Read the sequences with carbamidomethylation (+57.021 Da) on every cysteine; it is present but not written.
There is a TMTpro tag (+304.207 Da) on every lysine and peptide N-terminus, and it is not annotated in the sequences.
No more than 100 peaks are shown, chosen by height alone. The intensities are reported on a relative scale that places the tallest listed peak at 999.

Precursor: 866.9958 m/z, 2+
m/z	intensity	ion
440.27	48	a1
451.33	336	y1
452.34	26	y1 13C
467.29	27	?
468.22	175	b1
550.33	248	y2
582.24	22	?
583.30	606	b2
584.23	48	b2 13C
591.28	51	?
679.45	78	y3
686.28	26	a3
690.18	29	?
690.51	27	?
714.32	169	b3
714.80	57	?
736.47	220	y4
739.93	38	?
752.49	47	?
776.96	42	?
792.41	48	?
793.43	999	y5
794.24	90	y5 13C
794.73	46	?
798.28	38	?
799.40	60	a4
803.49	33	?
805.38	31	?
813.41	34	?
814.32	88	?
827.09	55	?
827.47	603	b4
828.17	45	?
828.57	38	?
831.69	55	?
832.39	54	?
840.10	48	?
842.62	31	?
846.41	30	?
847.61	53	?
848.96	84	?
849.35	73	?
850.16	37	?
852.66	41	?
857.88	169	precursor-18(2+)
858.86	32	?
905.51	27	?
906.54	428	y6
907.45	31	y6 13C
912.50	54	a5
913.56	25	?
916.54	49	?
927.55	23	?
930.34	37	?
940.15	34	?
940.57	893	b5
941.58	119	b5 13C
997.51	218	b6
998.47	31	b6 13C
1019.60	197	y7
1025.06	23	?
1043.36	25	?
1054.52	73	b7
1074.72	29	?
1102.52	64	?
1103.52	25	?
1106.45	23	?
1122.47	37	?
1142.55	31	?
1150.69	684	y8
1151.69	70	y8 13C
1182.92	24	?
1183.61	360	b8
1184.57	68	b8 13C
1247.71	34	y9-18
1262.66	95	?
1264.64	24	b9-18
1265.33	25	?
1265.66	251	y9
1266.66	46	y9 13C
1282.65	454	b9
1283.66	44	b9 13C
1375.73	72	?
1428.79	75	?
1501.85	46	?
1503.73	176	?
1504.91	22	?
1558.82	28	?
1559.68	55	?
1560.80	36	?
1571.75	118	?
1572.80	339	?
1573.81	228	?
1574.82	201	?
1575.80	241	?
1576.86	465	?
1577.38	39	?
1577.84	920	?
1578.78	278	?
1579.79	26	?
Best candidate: YDMLIGGEVK
Match confidence: 0.99
Modifications: only the fixed ones; Chemical formula: C66[13C]14H131N13[15N]4O22S; Theoretical neutral mass: 1731.9726 Da; Matched intensity: 60%; Organism: Streptomyces formicae; Observed mass: 1731.977 Da; Order not fixed by the main ion series: none

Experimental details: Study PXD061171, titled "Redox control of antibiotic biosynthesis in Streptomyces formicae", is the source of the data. The sample under study is from Streptomyces formicae. Biomass from SFM agar (5 days, cellophane) lysed in SDS, chloroform/methanol precipitation, trypsin digestion in SDC, TMT16plex labelling, pooled, high-pH reversed-phase fractionation, LC-MS/MS on Orbitrap Eclipse. Sample conditions: material: whole-cell biomass; medium: SFM agar; time: 5 days growth. Digestion: trypsin. The fragmentation method was CID, and the measurements were made on Orbitrap Eclipse. Fragment masses are of low resolution, good to about 0.5 m/z.